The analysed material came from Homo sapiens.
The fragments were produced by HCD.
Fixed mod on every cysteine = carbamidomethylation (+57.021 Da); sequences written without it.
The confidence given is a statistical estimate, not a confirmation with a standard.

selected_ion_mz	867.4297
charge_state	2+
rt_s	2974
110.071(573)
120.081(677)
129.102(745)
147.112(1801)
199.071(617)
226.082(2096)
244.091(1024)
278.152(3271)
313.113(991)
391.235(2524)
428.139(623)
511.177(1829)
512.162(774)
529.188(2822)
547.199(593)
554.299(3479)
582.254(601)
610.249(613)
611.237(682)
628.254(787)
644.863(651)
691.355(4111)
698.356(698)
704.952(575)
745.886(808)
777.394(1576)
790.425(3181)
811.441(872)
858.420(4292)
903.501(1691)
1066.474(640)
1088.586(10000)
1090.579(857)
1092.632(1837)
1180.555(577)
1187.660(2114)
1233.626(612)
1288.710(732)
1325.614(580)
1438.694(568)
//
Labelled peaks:
* 110.071 = imm. H
* 129.102 = y1-H2O+
* 147.112 = y1+
* 226.082 = b2-H2O+
* 244.091 = b2+
* 278.152 = y2+
* 313.113 = b3-H2O+
* 391.235 = y3+
* 428.139 = b4-H2O+
* 529.188 = b5-H2O+
* 547.199 = b5+
* 554.299 = y4+
* 628.254 = b6-H2O+
* 644.863 = y11++
* 691.355 = y5+
* 745.886 = y13++
* 790.425 = y6+
* 858.420 = prec-H2O++
* 903.501 = y7+
* 1088.586 = y9+
* 1180.555 = b11+
* 1187.660 = y10+
* 1288.710 = y11+
* 1325.614 = b12-H2O+
* 1438.694 = b13-H2O+
Top candidate: ENSDTVGQIVHYIMK
Probability correct: 99%
Not ruled out: -
Calculated monoisotopic mass: 1732.8454 Da
Precursor error: -0.3 ppm
Matched intensity: 79%
Backbone bonds with an ion: 11 of 14
Protein: RELT-like protein 1 (RELL1, Q8IUW5)
Location: 112-126
Neutral mass: 1732.845 Da